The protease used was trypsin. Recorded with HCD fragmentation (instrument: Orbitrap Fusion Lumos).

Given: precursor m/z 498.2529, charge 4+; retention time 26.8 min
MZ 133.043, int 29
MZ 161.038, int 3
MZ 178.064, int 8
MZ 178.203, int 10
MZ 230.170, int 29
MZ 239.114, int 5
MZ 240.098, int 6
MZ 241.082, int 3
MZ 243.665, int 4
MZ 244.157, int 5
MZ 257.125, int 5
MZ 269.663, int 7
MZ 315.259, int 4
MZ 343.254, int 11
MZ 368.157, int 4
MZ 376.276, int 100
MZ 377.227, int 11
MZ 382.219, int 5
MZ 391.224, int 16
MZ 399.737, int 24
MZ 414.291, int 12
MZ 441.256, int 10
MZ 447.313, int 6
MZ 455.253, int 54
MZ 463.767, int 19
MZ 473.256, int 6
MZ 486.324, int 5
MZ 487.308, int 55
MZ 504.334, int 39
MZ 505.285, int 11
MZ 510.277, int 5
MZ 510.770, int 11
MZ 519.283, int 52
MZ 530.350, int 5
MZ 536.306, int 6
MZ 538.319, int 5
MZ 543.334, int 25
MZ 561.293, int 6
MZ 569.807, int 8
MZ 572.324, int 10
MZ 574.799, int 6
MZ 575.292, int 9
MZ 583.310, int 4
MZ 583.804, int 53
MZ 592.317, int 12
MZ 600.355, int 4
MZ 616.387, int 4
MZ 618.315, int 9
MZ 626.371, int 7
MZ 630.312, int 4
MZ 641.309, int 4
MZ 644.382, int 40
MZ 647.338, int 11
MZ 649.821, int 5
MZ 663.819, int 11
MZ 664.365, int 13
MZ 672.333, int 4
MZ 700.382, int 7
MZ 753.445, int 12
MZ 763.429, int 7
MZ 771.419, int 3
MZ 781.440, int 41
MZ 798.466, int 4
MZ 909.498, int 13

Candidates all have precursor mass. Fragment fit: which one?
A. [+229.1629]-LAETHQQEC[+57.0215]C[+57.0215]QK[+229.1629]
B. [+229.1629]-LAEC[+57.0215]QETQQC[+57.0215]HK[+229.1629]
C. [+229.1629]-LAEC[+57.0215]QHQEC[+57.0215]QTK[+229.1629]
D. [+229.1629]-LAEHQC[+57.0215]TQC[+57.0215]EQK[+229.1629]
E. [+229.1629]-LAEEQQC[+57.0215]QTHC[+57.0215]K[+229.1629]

Result: A, [+229.1629]-LAETHQQEC[+57.0215]C[+57.0215]QK[+229.1629]. How many b and y ions does each candidate match? 14 for A, 4 for B, 4 for C, 5 for D and 5 for E.

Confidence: 99%
Marked peaks:
imm(C(cam)) 133.043
tag ion 230.170
int. TH 239.114
y2-NH3(2+) 244.157
int. QQ 257.125
a1 315.259
b1 343.254
int. ETH 368.157
y1 376.276
b5-H2O(2+) 382.219
b5(2+) 391.224
b2 414.291
b6(2+) 455.253
y2-H2O 486.324
y2-NH3 487.308
y2 504.334
b7-H2O(2+) 510.277
b7-NH3(2+) 510.770
b7(2+) 519.283
b3 543.334
b8-H2O(2+) 574.799
b8-NH3(2+) 575.292
b8(2+) 583.804
a4 616.387
b4-H2O 626.371
b4 644.382
y3-NH3 647.338
b9(2+) 663.819
y3 664.365
a5 753.445
b5-H2O 763.429
b5 781.440
b6 909.498